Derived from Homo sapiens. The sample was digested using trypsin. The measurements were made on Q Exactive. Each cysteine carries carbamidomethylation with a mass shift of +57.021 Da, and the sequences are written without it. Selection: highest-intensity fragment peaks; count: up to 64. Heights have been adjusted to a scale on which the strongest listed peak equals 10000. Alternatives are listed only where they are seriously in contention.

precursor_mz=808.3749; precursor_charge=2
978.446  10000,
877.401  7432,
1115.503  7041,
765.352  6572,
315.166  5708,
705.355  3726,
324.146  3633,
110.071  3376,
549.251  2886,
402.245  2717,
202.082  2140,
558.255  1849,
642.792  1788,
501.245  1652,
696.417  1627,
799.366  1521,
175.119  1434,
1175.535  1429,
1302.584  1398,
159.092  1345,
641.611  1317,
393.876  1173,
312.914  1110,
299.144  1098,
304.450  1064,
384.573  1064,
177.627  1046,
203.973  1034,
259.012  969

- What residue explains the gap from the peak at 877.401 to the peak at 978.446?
  It works out to 101.045, which fits threonine (T) (residue mass 101.048).

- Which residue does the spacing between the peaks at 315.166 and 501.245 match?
  The spacing of 186.079 matches tryptophan (W), whose residue mass is 186.079.

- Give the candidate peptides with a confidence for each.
  NSLWHTGDTSDQVR, firm

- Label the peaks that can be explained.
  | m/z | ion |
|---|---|
| 110.07 | Imm-H |
| 159.09 | Imm-W |
| 175.12 | y1 |
| 202.08 | b2 |
| 315.17 | b3 |
| 324.15 | int WH |
| 402.25 | y3 |
| 501.25 | b4 |
| 549.25 | y10-H2O++ |
| 558.26 | y10++ |
| 705.36 | y6 |
| 799.37 | p-H2O++ |
| 877.40 | y8 |
| 978.45 | y9 |
| 1115.50 | y10 |